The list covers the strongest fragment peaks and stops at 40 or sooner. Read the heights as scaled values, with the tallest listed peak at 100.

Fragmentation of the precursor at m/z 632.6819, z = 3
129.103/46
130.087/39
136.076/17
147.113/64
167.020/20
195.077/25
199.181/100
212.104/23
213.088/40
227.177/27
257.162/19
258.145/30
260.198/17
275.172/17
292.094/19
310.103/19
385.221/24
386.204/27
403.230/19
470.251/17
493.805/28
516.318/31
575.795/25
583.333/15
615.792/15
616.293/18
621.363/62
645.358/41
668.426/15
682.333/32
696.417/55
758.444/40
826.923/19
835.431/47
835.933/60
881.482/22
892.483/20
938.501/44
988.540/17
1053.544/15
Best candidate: LLGRQQPDTELEIQQK (0.99)
Modified residues: none
Calculated mass: 1895.0112 Da
Precursor mass error: +6.7 ppm
Intensity explained: 65%
Species: Homo sapiens
Observed mass: 1895.024 Da
Peak assignments: [(129.103, "y1-H2O"), (130.087, "y1-NH3"), (147.113, "y1"), (199.181, "a2"), (213.088, "PD internal"), (227.177, "b2"), (257.162, "y2-H2O"), (258.145, "y2-NH3"), (275.172, "y2"), (385.221, "y3-H2O"), (386.204, "y3-NH3"), (403.230, "y3"), (470.251, "GRQQ internal"), (516.318, "y4"), (645.358, "y5"), (668.426, "a6"), (696.417, "b6"), (758.444, "y6"), (826.923, "y14-NH3(2+)"), (835.431, "y14(2+)"), (835.933, "y14(2+) iso1"), (988.540, "y8")]

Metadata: The sample material stems from Homo sapiens. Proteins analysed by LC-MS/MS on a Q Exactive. Conditions of this sample: method: Q Exactive, LC-MS/MS. Protease: trypsin. Acquired with HCD fragmentation.